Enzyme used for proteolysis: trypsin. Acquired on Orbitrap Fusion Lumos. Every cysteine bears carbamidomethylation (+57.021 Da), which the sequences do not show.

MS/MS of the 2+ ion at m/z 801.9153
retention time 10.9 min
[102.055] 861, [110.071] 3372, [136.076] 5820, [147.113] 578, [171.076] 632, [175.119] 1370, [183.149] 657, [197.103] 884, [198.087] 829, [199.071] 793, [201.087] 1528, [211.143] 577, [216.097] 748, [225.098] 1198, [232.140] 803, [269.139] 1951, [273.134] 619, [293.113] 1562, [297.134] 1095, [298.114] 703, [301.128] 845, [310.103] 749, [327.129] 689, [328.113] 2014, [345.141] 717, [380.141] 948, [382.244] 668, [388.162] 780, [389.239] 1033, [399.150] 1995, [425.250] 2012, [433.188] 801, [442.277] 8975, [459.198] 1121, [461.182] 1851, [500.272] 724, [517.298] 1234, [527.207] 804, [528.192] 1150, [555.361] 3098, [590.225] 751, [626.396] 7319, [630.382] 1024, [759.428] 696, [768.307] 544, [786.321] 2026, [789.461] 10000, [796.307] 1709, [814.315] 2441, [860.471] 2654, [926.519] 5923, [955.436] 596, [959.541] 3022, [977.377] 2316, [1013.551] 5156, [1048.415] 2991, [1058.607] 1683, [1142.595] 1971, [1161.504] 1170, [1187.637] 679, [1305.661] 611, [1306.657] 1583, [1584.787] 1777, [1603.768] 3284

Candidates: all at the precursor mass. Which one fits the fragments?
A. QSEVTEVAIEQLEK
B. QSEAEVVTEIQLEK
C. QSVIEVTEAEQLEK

Choice B, QSEAEVVTEIQLEK.

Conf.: 99%
Fragment matches: 102.055 [imm E], 147.113 [y1], 198.087 [b2-H2O], 199.071 [b2-NH3], 216.097 [b2], 327.129 [b3-H2O], 328.113 [b3-NH3], 345.141 [b3], 389.239 [y3], 399.150 [b4-NH3], 500.272 [y4-NH3], 517.298 [y4], 527.207 [b5-H2O], 528.192 [b5-NH3], 630.382 [y5], 759.428 [y6], 860.471 [y7], 955.436 [b9-H2O], 959.541 [y8], 1058.607 [y9]